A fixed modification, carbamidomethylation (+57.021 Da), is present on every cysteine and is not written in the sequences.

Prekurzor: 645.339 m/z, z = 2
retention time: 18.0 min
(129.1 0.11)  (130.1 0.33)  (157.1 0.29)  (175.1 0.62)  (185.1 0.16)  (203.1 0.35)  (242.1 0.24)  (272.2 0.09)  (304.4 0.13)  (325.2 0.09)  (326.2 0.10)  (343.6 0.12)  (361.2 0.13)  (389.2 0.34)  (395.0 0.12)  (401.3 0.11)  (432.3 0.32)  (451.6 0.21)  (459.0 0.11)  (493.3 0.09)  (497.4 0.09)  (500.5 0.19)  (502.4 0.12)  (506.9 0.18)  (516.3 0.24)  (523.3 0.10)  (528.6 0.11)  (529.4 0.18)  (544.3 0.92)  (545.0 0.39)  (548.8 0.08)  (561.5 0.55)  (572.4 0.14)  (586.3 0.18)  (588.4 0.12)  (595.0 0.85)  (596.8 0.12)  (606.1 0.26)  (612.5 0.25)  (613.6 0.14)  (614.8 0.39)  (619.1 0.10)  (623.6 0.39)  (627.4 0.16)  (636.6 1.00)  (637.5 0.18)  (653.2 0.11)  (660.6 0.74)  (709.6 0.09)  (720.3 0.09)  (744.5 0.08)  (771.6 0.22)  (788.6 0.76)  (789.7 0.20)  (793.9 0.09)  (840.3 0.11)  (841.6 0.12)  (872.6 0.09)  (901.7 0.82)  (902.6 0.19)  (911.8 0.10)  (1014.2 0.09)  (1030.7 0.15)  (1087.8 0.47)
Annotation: [(304.4, "y2 +ER"), (432.3, "y3 +K"), (561.5, "y4 +E"), (660.6, "y5 +V"), (788.6, "y6 +Q"), (395.0, "y6^2"), (901.7, "y7 +L"), (451.6, "y7^2"), (1030.7, "y8 +E"), (1087.8, "y9 +G"), (595.0, "y10^2 +T"), (203.1, "b2 +TT"), (389.2, "b4 +GE"), (502.4, "b5 +L"), (771.6, "y6-NH3"), (185.1, "b2-H2O"), (242.1, "b3-H2O"), (612.5, "b6-H2O"), (841.6, "b8-NH3"), (361.2, "a4"), (175.1, "y1 or a2"), (544.3, "y9^2 or y4-NH3"), (636.6, "p-H2O^2"), (789.7, "y6 isotope"), (902.6, "y7 isotope")]
Interpretation: TTGELQVEKER, 0.99
Modifications: none; Formula: C53H92N16O21; Explained intensity: 62%; Backbone bonds with an ion: 9 of 10

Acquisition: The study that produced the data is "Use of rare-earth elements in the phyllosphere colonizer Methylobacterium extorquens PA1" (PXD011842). Species: Methylorubrum extorquens PA1. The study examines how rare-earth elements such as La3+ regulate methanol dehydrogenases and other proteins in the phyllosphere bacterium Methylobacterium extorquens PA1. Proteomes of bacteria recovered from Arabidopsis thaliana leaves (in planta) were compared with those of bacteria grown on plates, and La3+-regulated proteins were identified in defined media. Sample conditions: strain: PA1; material: bacterial cells. Proteolysis: trypsin. Recorded with HCD fragmentation (instrument: Orbitrap Fusion). Expect fragment mass errors of up to 0.5 m/z.